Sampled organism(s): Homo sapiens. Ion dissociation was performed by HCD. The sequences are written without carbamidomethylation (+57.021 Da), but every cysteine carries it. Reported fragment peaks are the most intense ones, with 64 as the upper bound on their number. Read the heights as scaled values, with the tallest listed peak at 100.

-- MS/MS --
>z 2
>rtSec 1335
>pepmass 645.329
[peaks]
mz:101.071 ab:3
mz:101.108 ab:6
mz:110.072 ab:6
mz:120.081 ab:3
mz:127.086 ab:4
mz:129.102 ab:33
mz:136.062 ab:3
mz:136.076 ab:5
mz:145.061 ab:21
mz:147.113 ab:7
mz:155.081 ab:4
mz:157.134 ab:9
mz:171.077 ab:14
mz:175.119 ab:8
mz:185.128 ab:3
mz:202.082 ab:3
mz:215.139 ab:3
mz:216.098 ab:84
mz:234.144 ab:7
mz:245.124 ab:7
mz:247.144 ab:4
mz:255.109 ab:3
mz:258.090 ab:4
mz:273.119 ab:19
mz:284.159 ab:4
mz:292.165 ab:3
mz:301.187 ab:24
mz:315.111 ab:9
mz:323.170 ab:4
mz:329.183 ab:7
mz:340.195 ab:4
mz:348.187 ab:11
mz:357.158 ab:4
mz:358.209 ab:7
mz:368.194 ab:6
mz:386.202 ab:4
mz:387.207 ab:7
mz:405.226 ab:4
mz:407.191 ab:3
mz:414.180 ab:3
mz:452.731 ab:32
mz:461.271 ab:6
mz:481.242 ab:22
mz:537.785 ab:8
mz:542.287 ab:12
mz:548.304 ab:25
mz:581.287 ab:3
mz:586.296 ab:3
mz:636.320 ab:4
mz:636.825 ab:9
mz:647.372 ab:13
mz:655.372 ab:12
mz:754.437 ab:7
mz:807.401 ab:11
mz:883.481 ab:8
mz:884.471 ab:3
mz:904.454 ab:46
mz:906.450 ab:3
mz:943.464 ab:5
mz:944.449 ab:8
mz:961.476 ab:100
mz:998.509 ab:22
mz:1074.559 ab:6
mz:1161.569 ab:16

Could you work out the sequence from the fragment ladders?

The precursor ion (m/z 645.329, charge 2+) has a neutral mass of 1288.643 Da.

y series, read from the C-terminus, starting from water plus a proton (19.018):
y1 147.113: +128.095 = K
y2 234.144: +87.031 = S
y3 348.187: +114.043 = N
y4 461.271: +113.084 = L/I
y5 548.304: +87.033 = S
y6 647.372: +99.068 = V
y7 807.401: +160.029 = C(+57.02)
y8 904.454: +97.053 = P
y9 961.476: +57.022 = G
y10 1074.559: +113.083 = L/I
Intact peptide (MH+) less the final y ion: 215.09 = maybe N + T, or Q + S; order not shown

The b series goes from the N-terminus, and its starting value is a proton (1.007):
b2 145.061: +144.054 = maybe G + S; order not shown
b3 216.098: +71.037 = A
b4 329.183: +113.085 = L/I
b5 386.202: +57.019 = G

Partial sequence: [gap 144.054]ALGPCVSLNSK. Read L as L or I.

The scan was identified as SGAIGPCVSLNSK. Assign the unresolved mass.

SG accounts for the 144.054 gap (calc. 144.053).
Whole peptide: calculated 1288.645 Da, measured 1288.643.

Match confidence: 0.99
Assigned peaks:
101.11: K immonium
127.09: int. GP-CO
129.10: y1-H2O
145.06: b2
147.11: y1
155.08: int. GP
157.13: int. AI-CO
185.13: int. AI
202.08: int. NS
216.10: b3
234.14: y2
258.09: int. PC
301.19: a4
315.11: int. GPC
329.18: b4
348.19: y3
357.16: int. PCV
358.21: a5
368.19: b5-H2O
386.20: b5
414.18: int. GPCV
452.73: y8^2+
461.27: y4
481.24: y9^2+
537.79: y10^2+
548.30: y5
636.32: precursor-H2O^2+
647.37: y6
807.40: y7
904.45: y8
943.46: y9-H2O
944.45: y9-NH3
961.48: y9
1074.56: y10